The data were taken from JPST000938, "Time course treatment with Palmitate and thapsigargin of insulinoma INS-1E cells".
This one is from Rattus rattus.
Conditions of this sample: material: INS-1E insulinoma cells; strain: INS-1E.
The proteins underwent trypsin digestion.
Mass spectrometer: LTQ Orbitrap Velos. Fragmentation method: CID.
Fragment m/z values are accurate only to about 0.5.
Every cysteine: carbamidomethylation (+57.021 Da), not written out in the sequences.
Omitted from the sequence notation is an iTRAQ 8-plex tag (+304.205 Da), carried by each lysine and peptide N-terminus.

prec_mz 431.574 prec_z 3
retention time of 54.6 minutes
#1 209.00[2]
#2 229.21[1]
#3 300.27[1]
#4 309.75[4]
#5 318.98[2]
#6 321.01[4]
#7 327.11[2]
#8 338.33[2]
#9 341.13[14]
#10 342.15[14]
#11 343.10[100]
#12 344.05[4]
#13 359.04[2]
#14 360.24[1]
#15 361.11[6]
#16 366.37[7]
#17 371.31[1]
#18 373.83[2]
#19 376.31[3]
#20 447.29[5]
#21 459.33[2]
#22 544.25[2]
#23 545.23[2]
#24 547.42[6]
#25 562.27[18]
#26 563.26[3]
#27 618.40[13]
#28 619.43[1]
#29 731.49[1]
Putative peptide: LEALDANSR
Estimated confidence: secure
Mods: only the fixed ones; Cleavages seen: 5 of 8; Precursor neutral mass: 1291.700 Da
Fragment ions:
* 376.31 = y3 +NSR
* 447.29 = y4 +A
* 562.27 = y5 +D
* 338.33 = y6(2+) +L
* 547.42 = b2 +LE
* 618.40 = b3 +A
* 309.75 = b3(2+)
* 731.49 = b4 +L
* 366.37 = b4(2+)
* 459.33 = b6(2+) +DA
* 544.25 = y5-18
* 563.26 = y5 iso1
* 619.43 = b3 iso1